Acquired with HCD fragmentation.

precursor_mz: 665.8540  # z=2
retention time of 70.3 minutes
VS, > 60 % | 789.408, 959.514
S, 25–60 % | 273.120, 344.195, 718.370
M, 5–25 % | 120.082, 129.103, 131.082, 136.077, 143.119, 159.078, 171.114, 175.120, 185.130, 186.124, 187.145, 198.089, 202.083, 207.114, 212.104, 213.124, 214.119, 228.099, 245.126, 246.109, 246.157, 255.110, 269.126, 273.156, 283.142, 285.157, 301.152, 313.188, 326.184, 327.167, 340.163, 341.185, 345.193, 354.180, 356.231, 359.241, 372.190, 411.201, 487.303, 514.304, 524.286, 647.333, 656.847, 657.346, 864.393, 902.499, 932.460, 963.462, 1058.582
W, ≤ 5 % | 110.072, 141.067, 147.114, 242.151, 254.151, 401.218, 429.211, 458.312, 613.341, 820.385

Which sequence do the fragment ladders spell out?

The precursor at m/z 665.8540 with charge 2+ has a neutral mass of 1329.693 Da.

The y ions, taken from the C-terminus, build up from water plus a proton (19.018):
y1 175.120: +156.102 = R
y2 246.157: +71.037 = A
y3 359.241: +113.084 = L/I
y4 487.303: +128.062 = Q
y5 647.333: +160.030 = C(+57.02)
y6 718.370: +71.037 = A
y7 789.408: +71.038 = A
y8 902.499: +113.091 = L/I
y9 959.514: +57.015 = G
y10 1058.582: +99.068 = V
Final y -> MH+: 272.12 = unidentified residues

The b-ion series, read from the N-terminus, with a start of 1.007 (one proton):
b2 159.078: +158.071 = tentatively A + S, or G + T, order unknown
b? 273.120: +114.042 = perhaps N, or G + G
b? 372.190: +99.070 = V
b? 429.211: +57.021 = G

Combined: <gap 158.071><gap 114.042>VGLAAC[+57.0215]QLAR. These steps give only the mass of each gap. Mass does not tell L from I, so L stands for either.

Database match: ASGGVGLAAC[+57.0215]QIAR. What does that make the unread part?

Gap 158.071 -> AS (158.069)
Gap 114.042 -> GG (114.043)
The whole peptide comes to 1329.682 Da, against 1329.693 measured.

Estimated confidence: secure, 99%
Ions assigned: 175.120 y1 | 246.157 y2 | 359.241 y3 | 487.303 y4 | 647.333 y5 | 718.370 y6 | 789.408 y7 | 902.499 y8 | 959.514 y9 | 1058.582 y10 | 159.078 b2 | 273.120 b4 | 372.190 b5 | 429.211 b6 | 141.067 b2-H2O | 198.089 b3-H2O | 255.110 b4-H2O | 354.180 b5-H2O | 411.201 b6-H2O | 524.286 b7-H2O | 131.082 a2 | 245.126 a4 | 344.195 a5 | 401.218 a6 | 656.847 prec-H2O++ | 143.119 int GL-CO | 171.114 int GL | 185.130 int LA | 202.083 int SGG | 214.119 int GGV | 242.151 int QI | 301.152 int SGGV | 313.188 int QIA | 657.346 prec-H2O++ 13C